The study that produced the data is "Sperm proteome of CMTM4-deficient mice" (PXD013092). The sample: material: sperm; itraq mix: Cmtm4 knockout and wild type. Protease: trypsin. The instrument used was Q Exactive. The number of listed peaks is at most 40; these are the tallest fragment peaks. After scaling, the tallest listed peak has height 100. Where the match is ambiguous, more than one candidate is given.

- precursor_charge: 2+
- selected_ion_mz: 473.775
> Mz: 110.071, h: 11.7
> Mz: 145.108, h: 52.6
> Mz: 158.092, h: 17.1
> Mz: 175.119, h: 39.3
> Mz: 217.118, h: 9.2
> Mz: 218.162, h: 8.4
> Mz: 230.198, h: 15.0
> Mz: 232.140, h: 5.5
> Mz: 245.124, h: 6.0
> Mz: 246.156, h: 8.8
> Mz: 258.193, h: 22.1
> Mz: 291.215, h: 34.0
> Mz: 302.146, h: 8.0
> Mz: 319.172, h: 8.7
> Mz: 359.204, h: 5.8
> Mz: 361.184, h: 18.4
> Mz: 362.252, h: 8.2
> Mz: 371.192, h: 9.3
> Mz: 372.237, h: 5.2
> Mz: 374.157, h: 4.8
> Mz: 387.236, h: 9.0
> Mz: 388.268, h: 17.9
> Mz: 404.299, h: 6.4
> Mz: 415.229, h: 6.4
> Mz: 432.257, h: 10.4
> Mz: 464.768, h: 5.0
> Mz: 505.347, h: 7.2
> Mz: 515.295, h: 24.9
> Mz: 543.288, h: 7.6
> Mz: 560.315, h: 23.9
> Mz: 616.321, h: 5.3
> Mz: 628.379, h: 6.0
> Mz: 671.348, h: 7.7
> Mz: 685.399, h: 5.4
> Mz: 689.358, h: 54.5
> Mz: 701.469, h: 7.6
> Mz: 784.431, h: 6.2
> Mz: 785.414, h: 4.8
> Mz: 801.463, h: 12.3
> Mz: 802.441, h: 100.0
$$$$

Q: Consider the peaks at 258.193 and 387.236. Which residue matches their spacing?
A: Gap 129.043: glutamate (E), residue mass 129.043.

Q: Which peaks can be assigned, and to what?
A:
175.12 → y(1)
319.17 → y(3)
432.26 → y(4)
560.32 → y(5)
689.36 → y(6)
258.19 → b(1)
387.24 → b(2)
515.30 → b(3)
628.38 → b(4)
685.40 → b(5)
158.09 → y(1)-NH3
245.12 → y(2)-NH3
302.15 → y(3)-NH3
415.23 → y(4)-NH3
543.29 → y(5)-NH3
671.35 → y(6)-H2O
230.20 → a(1)
464.77 → prec-H2O^2+
371.19 → int(EQL)
145.11 → tag ion

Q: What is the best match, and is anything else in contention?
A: [iTRAQ4plex]-LEQLGSR
Estimated probability: 99%
Close rivals: none found